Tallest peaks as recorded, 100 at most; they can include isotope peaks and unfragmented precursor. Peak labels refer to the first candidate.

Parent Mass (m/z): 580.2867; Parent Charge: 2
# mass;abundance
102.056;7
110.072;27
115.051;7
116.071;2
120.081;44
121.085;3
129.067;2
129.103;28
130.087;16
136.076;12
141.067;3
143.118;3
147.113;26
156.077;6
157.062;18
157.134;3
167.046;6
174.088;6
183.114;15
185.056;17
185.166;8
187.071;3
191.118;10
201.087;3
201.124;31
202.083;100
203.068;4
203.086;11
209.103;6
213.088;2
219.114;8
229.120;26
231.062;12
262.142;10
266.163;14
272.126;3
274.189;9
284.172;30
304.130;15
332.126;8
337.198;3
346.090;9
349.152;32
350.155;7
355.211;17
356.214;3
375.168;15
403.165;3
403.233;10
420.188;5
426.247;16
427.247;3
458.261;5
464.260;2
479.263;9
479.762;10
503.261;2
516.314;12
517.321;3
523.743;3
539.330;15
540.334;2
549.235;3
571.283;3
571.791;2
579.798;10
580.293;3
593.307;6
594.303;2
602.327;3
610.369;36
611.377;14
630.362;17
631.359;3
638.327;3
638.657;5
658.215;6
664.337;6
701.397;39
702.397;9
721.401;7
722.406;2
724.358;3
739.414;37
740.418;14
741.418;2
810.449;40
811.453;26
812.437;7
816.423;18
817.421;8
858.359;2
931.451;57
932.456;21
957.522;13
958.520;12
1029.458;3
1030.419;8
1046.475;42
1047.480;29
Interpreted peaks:
- 202.083: b2
- 120.081: F immonium
- 810.449: y8
- 739.414: y7
- 610.369: y6
- 349.152: b3
- 284.172: y2
- 129.103: y1-H2O
- 110.072: H immonium
- 147.113: y1
- 811.453: y8 iso1
- 185.056: b2-NH3
- 355.211: y3
- 130.087: y1-NH3
- 426.247: y4
- 539.330: y5
- 740.418: y7 iso1
- 611.377: y6 iso1
- 266.163: y2-H2O
- 957.522: y9
- 958.520: y9 iso1
- 203.086: b2 iso1
- 579.798: precursor++
- 191.118: int(FA-CO)
- 479.762: y9++ iso1
- 479.263: y9++
- 332.126: b3-NH3
- 219.114: int(FA)
- 102.056: E immonium
- 721.401: y7-H2O
- 350.155: b3 iso1
- 209.103: int(AH)
- 174.088: a2
- 420.188: b4
- 356.214: y3 iso1
- 427.247: y4 iso1
- 201.087: int(AE)
- 121.085: F immonium iso1
- 272.126: int(AEA)
- 337.198: y3-H2O
- 549.235: b5
- 403.165: b4-NH3
- 571.283: precursor-NH3++
- 540.334: y5 iso1
- 741.418: y7 iso2
- 722.406: y7-H2O iso1
Ranking:
1. SNFAEALAAHK picked at isotope +1 0.90
PTMs: none | Chemical formula: C51H79N15O16 | Calculated mass: 1157.5829 Da | Protein match: Protein disulfide-isomerase (P4HB, P07237) | Protein's organism: Homo sapiens | Measured neutral mass: 1158.559 Da (M+1 peak) | Residues the ladder does not order: S1-N2

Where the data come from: In terms of species, the sample is from Homo sapiens. Recorded for this sample: method: Q Exactive, LC-MS/MS. Protease used: trypsin. Fragmented using HCD.